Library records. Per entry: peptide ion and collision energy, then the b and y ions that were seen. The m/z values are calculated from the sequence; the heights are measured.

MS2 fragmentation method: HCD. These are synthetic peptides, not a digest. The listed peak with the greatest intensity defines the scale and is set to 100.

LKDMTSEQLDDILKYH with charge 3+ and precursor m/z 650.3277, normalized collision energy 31
156.077=100.0 (y(1))
242.186=38.0 (b(2))
280.663=4.0 (y(4)^2+)
319.140=44.0 (y(2))
337.205=7.0 (y(5)^2+)
357.213=18.0 (b(3))
394.719=11.0 (y(6)^2+)
447.235=35.0 (y(3))
452.232=11.0 (y(7)^2+)
467.221=7.0 (b(8)^2+)
488.254=4.0 (b(4))
508.774=9.0 (y(8)^2+)
523.763=2.0 (b(9)^2+)
560.319=42.0 (y(4))
572.803=2.0 (y(9)^2+)
589.301=9.0 (b(5))
637.325=4.0 (y(10)^2+)
638.790=4.0 (b(11)^2+)
673.403=12.0 (y(5))
676.333=5.0 (b(6))
680.841=13.0 (y(11)^2+)
731.365=22.0 (y(12)^2+)
788.430=23.0 (y(6))
796.885=12.0 (y(13)^2+)
805.376=15.0 (b(7))
854.398=52.0 (y(14)^2+)
897.453=5.0 (b(15)^2+)
903.457=41.0 (y(7))
918.446=8.0 (y(15)^2+)
933.435=22.0 (b(8))
1016.541=20.0 (y(8))
1144.600=8.0 (y(9))
1161.546=3.0 (b(10))
1273.642=3.0 (y(10))
1276.573=9.0 (b(11))
1360.674=3.0 (y(11))

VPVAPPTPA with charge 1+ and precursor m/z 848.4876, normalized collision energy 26
187.108=2.0 (y(2))
197.128=1.0 (b(2))
367.234=4.0 (b(4))
385.208=2.0 (y(4))
464.287=4.0 (b(5))
482.261=100.0 (y(5))
553.298=10.0 (y(6))
662.387=10.0 (b(7))
749.419=3.0 (y(8))

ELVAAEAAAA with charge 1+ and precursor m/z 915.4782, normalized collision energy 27
342.202=3.0 (b(3))
413.239=8.0 (b(4))
432.209=4.0 (y(5))
484.277=23.0 (b(5))
503.246=4.0 (y(6))
613.319=26.0 (b(6))
684.356=53.0 (b(7))
755.393=100.0 (b(8))
826.430=66.0 (b(9))

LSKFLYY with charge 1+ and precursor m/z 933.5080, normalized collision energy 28
201.123=4.0 (b(2))
329.218=30.0 (b(3))
345.145=17.0 (y(2))
476.287=92.0 (b(4))
589.371=100.0 (b(5))
605.297=5.0 (y(4))
733.392=23.0 (y(5))
752.434=94.0 (b(6))
820.424=4.0 (y(6))

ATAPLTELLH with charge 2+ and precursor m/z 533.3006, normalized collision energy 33
156.077=49.0 (y(1))
173.092=14.0 (b(2))
269.161=15.0 (y(2))
341.182=1.0 (b(4))
382.245=9.0 (y(3))
411.740=100.0 (y(7)^2+)
447.258=13.0 (y(8)^2+)
511.287=10.0 (y(4))
555.314=6.0 (b(6))
612.335=53.0 (y(5))
725.419=30.0 (y(6))
822.472=57.0 (y(7))
893.509=15.0 (y(8))

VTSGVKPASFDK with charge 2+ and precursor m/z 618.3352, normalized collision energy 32
147.113=27.0 (y(1))
201.123=28.0 (b(2))
262.140=24.0 (y(2))
345.177=26.0 (b(4))
396.716=6.0 (y(7)^2+)
409.208=7.0 (y(3))
444.245=11.0 (b(5))
474.761=13.0 (y(9)^2+)
496.240=11.0 (y(4))
518.277=70.0 (y(10)^2+)
567.277=4.0 (y(5))
568.801=98.0 (y(11)^2+)
572.340=3.0 (b(6))
664.330=100.0 (y(6))
740.430=2.0 (b(8))
792.425=43.0 (y(7))
827.462=3.0 (b(9))
891.493=8.0 (y(8))
948.515=23.0 (y(9))
974.531=6.0 (b(10))
1035.547=63.0 (y(10))
1089.557=14.0 (b(11))
1136.595=13.0 (y(11))

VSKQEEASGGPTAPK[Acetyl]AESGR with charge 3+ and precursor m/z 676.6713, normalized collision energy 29
319.172=4.0 (y(3))
393.709=56.0 (y(7)^2+)
429.227=9.0 (y(8)^2+)
443.261=3.0 (b(4))
448.215=4.0 (y(4))
487.233=2.0 (b(10)^2+)
519.252=13.0 (y(5))
528.278=8.0 (y(10)^2+)
572.304=4.0 (b(5))
586.283=4.0 (b(12)^2+)
621.802=2.0 (b(13)^2+)
689.358=5.0 (y(6))
701.346=4.0 (b(6))
772.384=6.0 (b(7))
786.410=100.0 (y(7))
857.448=12.0 (y(8))
859.416=3.0 (b(8))
916.437=3.0 (b(9))
958.495=6.0 (y(9))
973.458=8.0 (b(10))
1055.548=3.0 (y(10))
1171.559=2.0 (b(12))
1242.596=5.0 (b(13))

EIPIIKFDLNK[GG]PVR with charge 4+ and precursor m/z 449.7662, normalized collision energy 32
175.119=16.0 (y(1))
186.124=10.0 (y(3)^2+)
243.134=5.0 (b(2))
274.187=7.0 (y(2))
307.193=5.0 (y(4)^2+)
364.214=2.0 (y(5)^2+)
371.240=100.0 (y(3))
420.756=3.0 (y(6)^2+)
421.263=2.0 (b(7)^2+)
518.644=15.0 (y(12)^3+)
535.318=2.0 (b(9)^2+)
551.804=2.0 (y(8)^2+)
592.340=3.0 (b(10)^2+)
613.378=16.0 (y(4))
615.851=21.0 (y(9)^2+)
672.393=22.0 (y(10)^2+)
727.421=14.0 (y(5))
728.935=8.0 (y(11)^2+)
840.505=6.0 (y(6))
955.532=7.0 (y(7))
956.545=5.0 (b(8))
1102.600=15.0 (y(8))
1230.695=2.0 (y(9))

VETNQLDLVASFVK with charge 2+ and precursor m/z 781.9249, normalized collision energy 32
147.113=21.0 (y(1))
229.118=84.0 (b(2))
246.181=18.0 (y(2))
330.166=14.0 (b(3))
393.250=21.0 (y(3))
444.209=11.0 (b(4))
480.282=39.0 (y(4))
551.319=75.0 (y(5))
572.267=15.0 (b(5))
617.346=2.0 (y(11)^2+)
650.387=38.0 (y(6))
685.352=6.0 (b(6))
732.391=3.0 (y(13)^2+)
763.471=33.0 (y(7))
800.378=4.0 (b(7))
878.498=100.0 (y(8))
913.463=2.0 (b(8))
991.582=89.0 (y(9))
1119.641=33.0 (y(10))
1233.684=27.0 (y(11))
1334.731=34.0 (y(12))
1463.774=3.0 (y(13))